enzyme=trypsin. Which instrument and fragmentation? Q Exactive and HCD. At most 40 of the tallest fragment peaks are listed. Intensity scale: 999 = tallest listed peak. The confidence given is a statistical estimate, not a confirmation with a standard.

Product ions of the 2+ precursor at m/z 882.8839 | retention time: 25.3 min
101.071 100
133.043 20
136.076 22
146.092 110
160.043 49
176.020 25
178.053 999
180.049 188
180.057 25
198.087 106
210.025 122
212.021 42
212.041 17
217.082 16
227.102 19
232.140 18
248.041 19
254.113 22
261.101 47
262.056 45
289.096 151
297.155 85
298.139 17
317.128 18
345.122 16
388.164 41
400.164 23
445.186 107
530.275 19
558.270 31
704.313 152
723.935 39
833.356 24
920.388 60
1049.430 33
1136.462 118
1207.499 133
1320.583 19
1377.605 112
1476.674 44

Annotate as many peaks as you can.
- y2, 232.140
- y6, 704.313
- y7, 833.356
- y8, 920.388
- y9, 1049.430
- y10, 1136.462
- y11, 1207.499
- y12, 1320.583
- y13, 1377.605
- y14, 1476.674
- b2, 289.096
- b3, 388.164
- b4, 445.186
- b5, 558.270
- a1, 101.071
- a2, 261.101
- a5, 530.275
- internal C(cam)VG, 317.128
- Imm-C(cam), 133.043

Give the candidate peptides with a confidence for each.
#1 (cam)-AC(cam)VGLASESEPC(cam)NTGR (very likely, 90%)

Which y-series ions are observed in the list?
y2, y6, y7, y8, y9, y10, y11, y12, y13 and y14.